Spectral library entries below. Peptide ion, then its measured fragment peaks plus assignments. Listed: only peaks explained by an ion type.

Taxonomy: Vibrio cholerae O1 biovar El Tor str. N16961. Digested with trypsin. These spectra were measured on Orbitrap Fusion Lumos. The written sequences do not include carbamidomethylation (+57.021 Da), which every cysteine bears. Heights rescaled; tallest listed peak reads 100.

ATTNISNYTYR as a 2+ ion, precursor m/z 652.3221
136.075, 11 <Y immonium> | 145.097, 10 <a2> | 155.081, 5 <b2-H2O> | 173.092, 15 <b2> | 175.120, 18 <y1>
198.087, 6 <int. TN-H2O> | 200.139, 9 <int. NI-CO> | 201.123, 6 <int. IS> | 216.098, 21 <int. TN> | 228.134, 9 <int. NI>
256.129, 13 <b3-H2O> | 278.115, 7 <int. NY> | 321.155, 5 <y2-NH3> | 338.182, 7 <y2> | 370.172, 7 <b4-H2O>
388.184, 6 <b4> | 439.230, 10 <y3> | 602.296, 9 <y4> | 716.331, 19 <y5> | 786.348, 5 <y6-NH3>
803.369, 100 <y6> | 916.451, 29 <y7> | 1030.495, 21 <y8> | 1114.523, 5 <y9-NH3> | 1131.548, 18 <y9>
Assignment confidence: fairly confident

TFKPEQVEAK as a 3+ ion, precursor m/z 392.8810
101.071, 11 <Q immonium> | 102.055, 10 <E immonium> | 120.081, 17 <F immonium> | 129.103, 100 <y1-H2O> | 130.087, 20 <y1-NH3>
147.113, 28 <y1> | 218.150, 21 <y2> | 221.128, 30 <a2> | 229.129, 5 <b4-NH3^2> | 249.124, 4 <b2>
329.182, 10 <y3-H2O> | 347.190, 6 <y3> | 400.713, 4 <y7^2> | 446.259, 8 <y4> | 456.240, 6 <y8-NH3^2>
464.759, 8 <y8^2> | 557.294, 6 <y5-NH3> | 574.324, 6 <y5> | 783.389, 9 <y7-NH3> | 800.419, 41 <y7>
Assignment confidence: confident

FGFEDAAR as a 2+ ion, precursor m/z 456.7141
120.081, 100 <F immonium> | 175.119, 34 <y1> | 177.103, 12 <a2> | 205.097, 12 <b2> | 246.156, 16 <y2>
317.194, 14 <y3> | 432.219, 20 <y4> | 561.263, 24 <y5> | 708.331, 22 <y6> | 765.353, 46 <y7>
Assignment confidence: confident

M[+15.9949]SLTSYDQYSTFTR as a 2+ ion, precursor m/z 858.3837
120.081, 4 <F immonium> | 136.076, 9 <Y immonium> | 171.077, 14 <b2-CH4SO> | 173.129, 3 <int. SL-CO> | 175.119, 19 <y1>
187.144, 3 <int. LT-CO> | 197.128, 4 <int. LT-H2O> | 201.123, 3 <int. SL> | 207.080, 21 <a2> | 215.138, 7 <int. LT>
217.064, 7 <b2-H2O> | 223.107, 5 <int. SY-CO> | 235.075, 77 <b2> | 244.092, 5 <int. DQ> | 251.104, 3 <int. SY>
259.141, 4 <y2-NH3> | 276.167, 10 <y2> | 284.161, 26 <b3-CH4SO> | 320.164, 6 <a3> | 330.147, 14 <b3-H2O>
348.159, 56 <b3> | 366.130, 4 <int. SYD> | 407.156, 4 <int. YDQ> | 423.235, 11 <y3> | 431.197, 7 <b4-H2O>
449.209, 7 <b4> | 518.233, 3 <b5-H2O> | 524.285, 12 <y4> | 611.315, 35 <y5> | 774.378, 33 <y6>
884.427, 6 <y7-H2O> | 885.411, 15 <y7-NH3> | 902.437, 65 <y7> | 999.447, 4 <y8-H2O> | 1000.450, 5 <y8-H2O isotope>
1017.463, 60 <y8> | 1180.528, 54 <y9> | 1249.554, 9 <y10-H2O> | 1250.541, 6 <y10-NH3> | 1267.559, 93 <y10>
1350.605, 8 <y11-H2O> | 1368.607, 100 <y11> | 1481.694, 20 <y12> | 1568.731, 6 <y13>
Assignment confidence: confident